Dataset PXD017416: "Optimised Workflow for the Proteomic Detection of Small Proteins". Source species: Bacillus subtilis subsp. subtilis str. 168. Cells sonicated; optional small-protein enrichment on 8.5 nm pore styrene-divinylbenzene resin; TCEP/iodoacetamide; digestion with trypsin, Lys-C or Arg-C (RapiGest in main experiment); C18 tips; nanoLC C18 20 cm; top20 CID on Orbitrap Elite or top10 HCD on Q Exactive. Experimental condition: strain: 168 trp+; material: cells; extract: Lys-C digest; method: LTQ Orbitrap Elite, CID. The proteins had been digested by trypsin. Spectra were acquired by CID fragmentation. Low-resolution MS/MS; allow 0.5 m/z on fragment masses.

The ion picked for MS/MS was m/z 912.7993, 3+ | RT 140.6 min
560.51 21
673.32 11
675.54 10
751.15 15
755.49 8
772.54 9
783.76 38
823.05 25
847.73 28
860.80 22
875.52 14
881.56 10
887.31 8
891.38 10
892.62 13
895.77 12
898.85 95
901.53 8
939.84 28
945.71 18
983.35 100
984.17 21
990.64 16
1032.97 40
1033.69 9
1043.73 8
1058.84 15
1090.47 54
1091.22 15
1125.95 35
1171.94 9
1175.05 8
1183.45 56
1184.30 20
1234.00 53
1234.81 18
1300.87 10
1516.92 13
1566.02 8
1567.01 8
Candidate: [Carbamyl]-NLTDADVSALKPFAFIDEADISGRK (75%)
Measured neutral mass: 2735.376 Da
Peak assignments: 560.51 -> y5 | 673.32 -> b6 | 675.54 -> y6 | 751.15 -> y21+++ | 755.49 -> b7-NH3 | 772.54 -> b7 | 783.76 -> y14++ | 823.05 -> y23+++ | 847.73 -> y15++ | 860.80 -> y24+++ | 875.52 -> y8 | 939.84 -> y17++ | 983.35 -> y18++ | 990.64 -> y9 | 1032.97 -> y19++ | 1043.73 -> b10 | 1090.47 -> y20++ | 1125.95 -> y21++ | 1171.94 -> b11 | 1183.45 -> y22++ | 1234.00 -> y23++ | 1566.02 -> y14 | 1567.01 -> y14 M+1